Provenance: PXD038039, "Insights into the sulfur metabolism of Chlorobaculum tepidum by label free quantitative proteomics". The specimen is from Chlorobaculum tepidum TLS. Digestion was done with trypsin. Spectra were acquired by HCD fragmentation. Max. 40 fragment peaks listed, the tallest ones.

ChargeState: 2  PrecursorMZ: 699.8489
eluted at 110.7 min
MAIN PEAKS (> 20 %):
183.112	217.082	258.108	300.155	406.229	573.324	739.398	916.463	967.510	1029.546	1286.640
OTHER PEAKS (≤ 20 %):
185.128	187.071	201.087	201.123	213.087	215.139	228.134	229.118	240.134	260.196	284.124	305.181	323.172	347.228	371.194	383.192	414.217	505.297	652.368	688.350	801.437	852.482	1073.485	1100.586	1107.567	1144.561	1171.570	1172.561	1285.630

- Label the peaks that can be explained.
  y3 +SAK 305.181
y4 +T 406.229
y5 +V 505.297
y6 +F 652.368
y7 +S 739.398
y8 +I 852.482
y9 +D 967.510
y11 +GM[Oxidation] 1171.570
b2 +IN 228.134
y2-NH3 201.123
y11-CH4SO 1107.567

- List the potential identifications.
  INGM[Oxidation]DISFVTSAK
Posterior probability: 99%
Probable co-eluting peptide: IGEALDLDPETVK/2 at m/z 700.37, with b3 300.155, y3 347.228, b4 371.194, y5 573.324, y6 688.350, y7 801.437, y8 916.463, y9 1029.546, y10 1100.586, y12 1286.640